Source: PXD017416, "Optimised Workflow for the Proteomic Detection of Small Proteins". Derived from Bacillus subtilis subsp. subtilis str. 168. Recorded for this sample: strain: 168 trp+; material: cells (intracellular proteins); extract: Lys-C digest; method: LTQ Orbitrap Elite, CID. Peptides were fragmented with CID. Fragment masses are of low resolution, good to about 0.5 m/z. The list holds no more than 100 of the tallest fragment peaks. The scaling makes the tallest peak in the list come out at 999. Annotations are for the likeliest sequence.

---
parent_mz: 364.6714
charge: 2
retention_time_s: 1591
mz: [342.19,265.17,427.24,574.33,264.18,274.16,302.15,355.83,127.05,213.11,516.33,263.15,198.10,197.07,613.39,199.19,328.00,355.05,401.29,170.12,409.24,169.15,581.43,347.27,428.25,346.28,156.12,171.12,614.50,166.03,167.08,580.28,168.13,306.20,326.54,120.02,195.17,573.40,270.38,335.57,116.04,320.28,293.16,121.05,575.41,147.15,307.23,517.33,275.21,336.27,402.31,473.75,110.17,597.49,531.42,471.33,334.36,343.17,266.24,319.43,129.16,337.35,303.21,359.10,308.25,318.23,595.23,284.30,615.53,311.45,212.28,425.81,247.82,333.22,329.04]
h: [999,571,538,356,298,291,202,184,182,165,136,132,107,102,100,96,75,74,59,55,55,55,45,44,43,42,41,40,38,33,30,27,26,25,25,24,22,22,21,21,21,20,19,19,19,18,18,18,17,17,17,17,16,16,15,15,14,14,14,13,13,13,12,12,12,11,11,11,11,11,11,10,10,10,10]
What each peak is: 427.24 (y4) | 574.33 (y5) | 274.16 (a3) | 302.15 (b3) | 355.83 (precursor-H2O++) | 127.05 (a2) | 213.11 (y2) | 516.33 (b5) | 401.29 (b4) | 409.24 (y4-H2O) | 428.25 (y4 isotope) | 156.12 (y1) | 195.17 (y2-H2O) | 573.40 (b6) | 575.41 (y5 isotope) | 517.33 (b5 isotope) | 402.31 (b4 isotope)
Top candidate: GPFVDGH [99%]
PTMs: none | Chemical formula: C33H45N9O10 | Calculated mass: 727.3289 Da | Precursor error: -0.9 ppm | Share of listed intensity explained: 40% | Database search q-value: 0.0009 | Protein match: Small ribosomal subunit protein uS19 (rpsS, P21476) | Observed mass: 727.328 Da | Order not fixed by the main ion series: G1-P2